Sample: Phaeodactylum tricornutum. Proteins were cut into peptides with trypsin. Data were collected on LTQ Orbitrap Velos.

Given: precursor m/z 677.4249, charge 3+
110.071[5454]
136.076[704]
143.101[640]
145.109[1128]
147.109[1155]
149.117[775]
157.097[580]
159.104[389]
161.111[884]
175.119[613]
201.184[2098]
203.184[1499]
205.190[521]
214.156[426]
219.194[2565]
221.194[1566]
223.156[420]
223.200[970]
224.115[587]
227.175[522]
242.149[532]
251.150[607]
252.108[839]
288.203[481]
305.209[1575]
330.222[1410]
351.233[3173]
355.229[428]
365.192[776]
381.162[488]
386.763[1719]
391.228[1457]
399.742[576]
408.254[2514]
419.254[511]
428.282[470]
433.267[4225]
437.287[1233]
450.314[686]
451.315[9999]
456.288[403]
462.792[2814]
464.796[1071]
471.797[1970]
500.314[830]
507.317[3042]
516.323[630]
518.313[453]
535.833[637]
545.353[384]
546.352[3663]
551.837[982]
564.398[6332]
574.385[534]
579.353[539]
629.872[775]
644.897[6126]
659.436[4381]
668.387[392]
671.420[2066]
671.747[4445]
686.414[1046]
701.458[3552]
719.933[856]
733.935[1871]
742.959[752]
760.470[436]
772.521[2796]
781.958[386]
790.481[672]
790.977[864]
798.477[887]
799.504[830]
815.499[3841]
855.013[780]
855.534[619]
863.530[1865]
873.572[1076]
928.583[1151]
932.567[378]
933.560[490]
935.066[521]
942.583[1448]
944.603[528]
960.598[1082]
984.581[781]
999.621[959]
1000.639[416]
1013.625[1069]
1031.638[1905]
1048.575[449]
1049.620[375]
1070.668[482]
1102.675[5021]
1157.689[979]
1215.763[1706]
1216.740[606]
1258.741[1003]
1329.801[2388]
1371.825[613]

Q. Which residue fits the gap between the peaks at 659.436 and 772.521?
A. Measured gap 113.085 versus residue mass 113.084: a match to leucine or isoleucine (L/I).

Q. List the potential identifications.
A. [+304.2054]-QIILTSAAINHIK[+304.2054] (prob. 0.99)

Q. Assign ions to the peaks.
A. 110.071 = imm H; 223.156 = int(HI-CO); 224.115 = int(NH-CO); 227.175 = int(II); 251.150 = int(HI); 252.108 = int(NH); 305.209 = whole tag; 351.233 = y(3)++; 365.192 = int(INH); 399.742 = y(4)-NH3++; 408.254 = y(4)++; 433.267 = b(1); 451.315 = y(1); 456.288 = y(5)-NH3++; 464.796 = y(5)++; 500.314 = y(6)++; 535.833 = y(7)++; 546.352 = b(2); 564.398 = y(2); 579.353 = y(8)++; 629.872 = y(9)++; 659.436 = b(3); 671.420 = precursor-H2O+++; 671.747 = precursor-NH3+++; 686.414 = y(10)++; 701.458 = y(3); 733.935 = b(11)++; 742.959 = y(11)++; 772.521 = b(4); 781.958 = b(12)-NH3++; 790.481 = b(12)++; 790.977 = y(12)-NH3++; 798.477 = y(4)-NH3; 799.504 = y(12)++; 815.499 = y(4); 873.572 = b(5); 928.583 = y(5); 942.583 = b(6)-H2O; 960.598 = b(6); 999.621 = y(6); 1013.625 = b(7)-H2O; 1031.638 = b(7); 1070.668 = y(7); 1102.675 = b(8); 1157.689 = y(8); 1215.763 = b(9); 1258.741 = y(9); 1329.801 = b(10); 1371.825 = y(10)

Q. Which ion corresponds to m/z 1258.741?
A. m/z 1258.741 = y(9); the last 9 residues (TSAAINHIK), charge 1+.

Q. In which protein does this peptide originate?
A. Large ribosomal subunit protein uL4c (rpl4, A0T0H9), residues 198 to 210.

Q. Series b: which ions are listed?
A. b1, b2, b3, b4, b5, b6, b7, b8, b9, b10, b11 and b12.

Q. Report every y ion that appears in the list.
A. y1, y2, y3, y4, y5, y6, y7, y8, y9, y10, y11 and y12.